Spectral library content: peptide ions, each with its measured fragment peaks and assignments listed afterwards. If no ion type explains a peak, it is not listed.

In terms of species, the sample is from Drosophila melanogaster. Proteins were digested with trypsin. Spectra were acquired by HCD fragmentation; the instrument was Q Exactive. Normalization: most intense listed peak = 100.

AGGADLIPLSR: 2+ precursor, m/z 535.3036
101.071	9	a2
129.066	16	b2
158.092	5	a3
173.128	3	internal LS-CO
175.119	17	y1
183.149	7	internal IP-CO
186.087	35	b3
199.180	5	internal LI-CO
201.123	8	internal LS
211.143	6	internal IP
227.175	4	internal LI
244.092	11	internal GAD
257.124	6	b4
262.150	3	y2
301.113	11	internal GGAD
354.139	12	b5-H2O
357.175	4	internal GADL
372.151	10	b5
454.276	3	y4-H2O
455.261	12	y4-NH3
457.240	6	a6
467.224	3	b6-H2O
472.286	100	y4
485.232	7	b6
585.370	33	y5
698.457	20	y6
813.480	30	y7
884.516	3	y8
941.547	4	y9
Confidence: almost certain

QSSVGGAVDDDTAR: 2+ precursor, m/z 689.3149
101.072	28	a1
159.113	23	internal SV-CO
171.113	7	internal AV
175.119	28	y1
187.109	8	internal SV
198.088	10	b2-H2O
216.098	35	b2
285.119	23	b3-H2O
303.130	12	b3
347.203	31	y3
462.234	9	y4
577.252	21	y5
680.307	42	precursor-H2O^2
692.281	25	y6
791.353	26	y7
919.415	33	y9
976.430	100	y10
1075.493	10	y11
1162.524	24	y12
1249.557	8	y13
Confidence: almost certain

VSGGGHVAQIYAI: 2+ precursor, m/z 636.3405
101.071	8	immonium Q
110.072	17	immonium H
132.102	21	y1
136.076	100	immonium Y
159.113	44	a2
185.128	9	y2-H2O
187.108	15	b2
203.139	25	y2
397.201	9	b9^2
495.230	15	b6
566.306	8	a7
594.299	14	b7
665.336	12	b8
793.394	48	b9
906.479	39	b10
1069.537	6	b11
Confidence: almost certain

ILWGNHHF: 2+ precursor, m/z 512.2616
110.072	65	immonium H
120.081	80	immonium F
159.091	49	immonium W
166.086	7	y1
199.180	100	a2
227.175	20	b2
275.125	8	internal HH
303.144	32	y2
309.128	7	internal GNH
390.664	18	y6-NH3^2
399.182	11	y6^2
440.203	11	y3
446.189	9	internal GNHH
495.208	12	internal WGNH
611.266	22	y5
780.326	7	y6-NH3
797.348	28	y6
910.428	7	y7
Confidence: almost certain

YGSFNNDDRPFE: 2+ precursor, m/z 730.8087
102.055	6	immonium E
120.081	57	immonium F
136.075	100	immonium Y
145.060	5	internal GS
148.060	10	y1
193.097	12	a2
207.112	28	internal SF-CO
217.133	11	internal PF-CO
221.091	49	b2
229.094	7	internal NN
235.107	10	internal SF
245.129	10	internal PF
262.118	8	internal FN
290.113	18	b3-H2O
295.127	7	y2
308.123	26	b3
392.181	18	y3
548.281	27	y4
663.308	38	y5
778.334	24	y6
875.353	7	y7-NH3
892.378	32	y7
989.389	13	y8-NH3
1006.420	51	y8
1153.488	17	y9
1240.520	10	y10
1280.512	5	y11-NH3
1297.542	17	y11
Confidence: almost certain